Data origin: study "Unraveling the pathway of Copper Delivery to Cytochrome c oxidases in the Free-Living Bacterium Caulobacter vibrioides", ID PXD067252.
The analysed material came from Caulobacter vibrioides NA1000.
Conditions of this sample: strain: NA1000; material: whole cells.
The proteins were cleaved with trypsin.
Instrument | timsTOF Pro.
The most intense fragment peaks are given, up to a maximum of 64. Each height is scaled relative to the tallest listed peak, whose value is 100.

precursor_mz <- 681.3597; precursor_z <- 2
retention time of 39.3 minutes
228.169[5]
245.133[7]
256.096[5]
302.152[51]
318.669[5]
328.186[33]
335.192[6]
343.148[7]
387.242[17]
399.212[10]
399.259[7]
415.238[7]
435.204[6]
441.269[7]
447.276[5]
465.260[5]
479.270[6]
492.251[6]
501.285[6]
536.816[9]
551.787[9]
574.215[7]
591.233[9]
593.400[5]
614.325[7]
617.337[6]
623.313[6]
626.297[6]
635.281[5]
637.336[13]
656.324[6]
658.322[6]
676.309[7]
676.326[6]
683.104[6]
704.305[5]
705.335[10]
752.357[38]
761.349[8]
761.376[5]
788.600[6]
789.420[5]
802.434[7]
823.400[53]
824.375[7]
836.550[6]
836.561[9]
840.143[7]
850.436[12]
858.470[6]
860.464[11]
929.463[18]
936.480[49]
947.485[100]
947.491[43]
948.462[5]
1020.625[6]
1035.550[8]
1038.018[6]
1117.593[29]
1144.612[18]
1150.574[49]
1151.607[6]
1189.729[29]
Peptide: LMGLPDSYQLPK
Conf.: good, 90%
Chemical formula: C62H100N14O18S; Calculated monoisotopic mass: 1360.7061 Da; Backbone bonds with an ion: 4 of 11; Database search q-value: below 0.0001; Organism: Caulobacter vibrioides; Precursor neutral mass: 1360.705 Da; Residues the ladder does not order: L1-M2, D6-K12
Annotation: 850.436 [y7] | 947.485 [y8 +P] | 1117.593 [y10 +GL] | 245.133 [b2 +LM] | 302.152 [b3 +G] | 415.238 [b4 +L] | 929.463 [y8-H2O] | 387.242 [a4]
Probably mixed in: VLDVLADEGYIR/2 at m/z 681.87, with 328.186 [b3] | 637.336 [y5] | 752.357 [y6] | 823.400 [y7] | 936.480 [y8] | 1035.550 [y9] | 1150.574 [y10]